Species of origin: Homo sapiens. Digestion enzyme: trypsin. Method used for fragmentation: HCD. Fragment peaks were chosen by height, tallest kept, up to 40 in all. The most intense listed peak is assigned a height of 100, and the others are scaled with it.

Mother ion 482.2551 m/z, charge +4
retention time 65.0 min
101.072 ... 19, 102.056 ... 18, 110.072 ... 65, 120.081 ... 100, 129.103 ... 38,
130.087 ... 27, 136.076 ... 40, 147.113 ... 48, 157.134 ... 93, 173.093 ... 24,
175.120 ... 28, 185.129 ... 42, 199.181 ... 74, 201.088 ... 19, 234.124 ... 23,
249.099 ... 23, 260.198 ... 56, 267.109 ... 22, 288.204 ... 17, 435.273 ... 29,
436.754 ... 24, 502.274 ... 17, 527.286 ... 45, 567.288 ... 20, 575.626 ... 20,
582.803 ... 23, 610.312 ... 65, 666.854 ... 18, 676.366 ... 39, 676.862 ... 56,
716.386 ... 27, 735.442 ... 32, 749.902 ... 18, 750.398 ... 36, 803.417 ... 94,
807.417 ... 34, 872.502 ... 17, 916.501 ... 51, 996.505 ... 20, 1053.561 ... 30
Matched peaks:
immonium F: 120.081
y7: 803.417
a2: 157.134
immonium H: 110.072
y12 2+ 13C: 676.862
y8: 916.501
y9 2+: 527.286
b2: 185.129
y12 2+: 676.366
y14 2+: 807.417
y9: 1053.561
y3: 435.273
y1: 175.120
y6: 716.386
y10-NH3 2+: 582.803
immonium Q: 101.072
y13 2+: 749.902
y2: 288.204
Peptide call: IAQN(deam)FGLQHLSSGHFLR - 0.75 or IAQNFGLQ(deam)HLSSGHFLR - 0.15 or IAQ(deam)NFGLQHLSSGHFLR - 0.10
The site of the modification is ambiguous.
Neutral mass: 1924.991 Da